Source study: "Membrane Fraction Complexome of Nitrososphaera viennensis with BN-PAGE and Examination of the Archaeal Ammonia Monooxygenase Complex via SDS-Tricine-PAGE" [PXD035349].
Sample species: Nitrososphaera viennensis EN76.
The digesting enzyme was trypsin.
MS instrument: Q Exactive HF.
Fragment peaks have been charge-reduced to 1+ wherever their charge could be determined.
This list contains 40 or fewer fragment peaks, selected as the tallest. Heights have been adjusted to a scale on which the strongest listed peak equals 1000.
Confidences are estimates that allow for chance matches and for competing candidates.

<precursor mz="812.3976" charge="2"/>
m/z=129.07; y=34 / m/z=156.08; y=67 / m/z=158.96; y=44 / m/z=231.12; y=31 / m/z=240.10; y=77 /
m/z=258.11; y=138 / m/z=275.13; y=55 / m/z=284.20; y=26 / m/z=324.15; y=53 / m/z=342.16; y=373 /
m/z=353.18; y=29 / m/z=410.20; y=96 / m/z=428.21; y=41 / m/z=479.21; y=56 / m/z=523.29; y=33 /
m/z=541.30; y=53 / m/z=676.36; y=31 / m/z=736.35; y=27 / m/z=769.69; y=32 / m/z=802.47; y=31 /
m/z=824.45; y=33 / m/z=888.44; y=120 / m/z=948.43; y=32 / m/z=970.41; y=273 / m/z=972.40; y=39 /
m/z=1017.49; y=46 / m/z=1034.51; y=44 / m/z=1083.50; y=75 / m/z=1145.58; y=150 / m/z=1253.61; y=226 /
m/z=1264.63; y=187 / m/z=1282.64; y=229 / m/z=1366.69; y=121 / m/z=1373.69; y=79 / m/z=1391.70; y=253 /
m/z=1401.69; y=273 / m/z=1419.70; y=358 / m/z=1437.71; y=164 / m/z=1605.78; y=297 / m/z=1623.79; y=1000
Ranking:
  EQIGLIPDEKHHW, carrying a sodium ion in place of a proton (+21.982 Da) at an undetermined site (strong, 90%)
Protein's organism: Nitrososphaera viennensis
Matched peaks: {"b2-H2O+": 240.10, "b2+": 258.11, "int. HH": 275.13, "int. IGL": 284.20, "y2-H2O+": 324.15, "y2+": 342.16, "b3-H2O+": 353.18, "b4-H2O+": 410.20, "b4+": 428.21, "y3+": 479.21, "b5-H2O+": 523.29, "b5+": 541.30, "y5+": 736.35, "b8+": 888.44, "y7+": 970.41, "b9+": 1017.49, "y8+": 1083.50, "b10+": 1145.58, "y10+": 1253.61, "b11-H2O+": 1264.63, "b11+": 1282.64, "y11+": 1366.69, "a12+": 1391.70, "b12-H2O+": 1401.69, "b12+": 1419.70, "parent+": 1623.79}